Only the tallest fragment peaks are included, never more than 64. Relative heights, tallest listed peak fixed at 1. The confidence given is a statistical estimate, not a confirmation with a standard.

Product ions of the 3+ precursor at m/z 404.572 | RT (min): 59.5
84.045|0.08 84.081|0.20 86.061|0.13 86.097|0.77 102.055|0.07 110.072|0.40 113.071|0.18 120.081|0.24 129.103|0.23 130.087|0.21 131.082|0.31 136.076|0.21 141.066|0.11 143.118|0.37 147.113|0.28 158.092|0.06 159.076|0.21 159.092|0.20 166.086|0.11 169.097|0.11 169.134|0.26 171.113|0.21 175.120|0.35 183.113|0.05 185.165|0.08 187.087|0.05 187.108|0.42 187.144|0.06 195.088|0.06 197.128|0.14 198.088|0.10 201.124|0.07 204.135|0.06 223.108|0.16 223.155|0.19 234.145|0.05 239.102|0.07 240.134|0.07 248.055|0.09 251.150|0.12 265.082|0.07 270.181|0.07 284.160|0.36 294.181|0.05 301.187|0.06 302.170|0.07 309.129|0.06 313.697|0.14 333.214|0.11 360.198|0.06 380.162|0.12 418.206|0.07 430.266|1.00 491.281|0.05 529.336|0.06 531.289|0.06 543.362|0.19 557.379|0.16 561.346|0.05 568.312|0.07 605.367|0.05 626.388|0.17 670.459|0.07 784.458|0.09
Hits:
- GTGIVSAPVPK[Carboxymethyl]K - 75%
- something unlisted - 25%
Peak annotations: [(147.113, "y1"), (333.214, "y2"), (430.266, "y3"), (529.336, "y4"), (626.388, "y5"), (313.697, "y5++"), (784.458, "y7"), (159.076, "b2"), (129.103, "y1-H2O"), (130.087, "y1-NH3"), (141.066, "b2-H2O"), (198.088, "b3-H2O"), (568.312, "b7-H2O"), (131.082, "a2"), (270.181, "int GIV"), (294.181, "int PVP"), (84.081, "K-NH3 immonium"), (86.097, "L/I immonium")]

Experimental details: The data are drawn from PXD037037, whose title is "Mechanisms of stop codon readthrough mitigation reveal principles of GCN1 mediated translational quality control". Organisms in this study: Caenorhabditis elegans and Homo sapiens. Digested with trypsin. Precursors were fragmented using HCD; instrument: Q Exactive HF.